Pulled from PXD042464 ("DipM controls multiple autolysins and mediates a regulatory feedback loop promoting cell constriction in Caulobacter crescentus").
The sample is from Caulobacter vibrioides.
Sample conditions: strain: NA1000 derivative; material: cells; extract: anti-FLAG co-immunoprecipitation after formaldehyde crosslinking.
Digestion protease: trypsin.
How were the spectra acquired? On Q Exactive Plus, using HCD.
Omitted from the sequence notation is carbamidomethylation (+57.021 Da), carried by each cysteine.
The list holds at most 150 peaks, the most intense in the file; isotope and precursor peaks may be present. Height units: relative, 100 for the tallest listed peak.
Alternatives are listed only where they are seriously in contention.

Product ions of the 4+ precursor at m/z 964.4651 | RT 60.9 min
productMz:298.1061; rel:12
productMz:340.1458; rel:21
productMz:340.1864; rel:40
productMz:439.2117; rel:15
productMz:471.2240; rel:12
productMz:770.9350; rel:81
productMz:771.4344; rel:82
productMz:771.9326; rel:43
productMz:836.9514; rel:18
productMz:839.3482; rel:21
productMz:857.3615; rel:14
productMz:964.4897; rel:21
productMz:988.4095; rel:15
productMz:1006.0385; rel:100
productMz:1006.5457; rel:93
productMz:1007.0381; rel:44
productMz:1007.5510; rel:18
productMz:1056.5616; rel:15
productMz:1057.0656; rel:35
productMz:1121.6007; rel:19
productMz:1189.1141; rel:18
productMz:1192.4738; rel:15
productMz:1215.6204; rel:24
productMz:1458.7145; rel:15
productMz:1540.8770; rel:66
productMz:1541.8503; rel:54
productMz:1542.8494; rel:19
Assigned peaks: 298.1061 b3-H2O | 340.1864 int. PEL | 471.2240 int. PELM | 770.9350 y13++ | 771.4344 y13++ isotope | 771.9326 y13++ 2nd isotope | 839.3482 b9-H2O | 857.3615 b9 | 988.4095 b10 | 1006.0385 y17++ | 1006.5457 y17++ isotope | 1056.5616 y18++ | 1057.0656 y18++ isotope | 1192.4738 b12 | 1540.8770 y13
Proposed sequence: EEGAGDQGIMFGYASTETPELMPATLQYSHNILKR (0.60)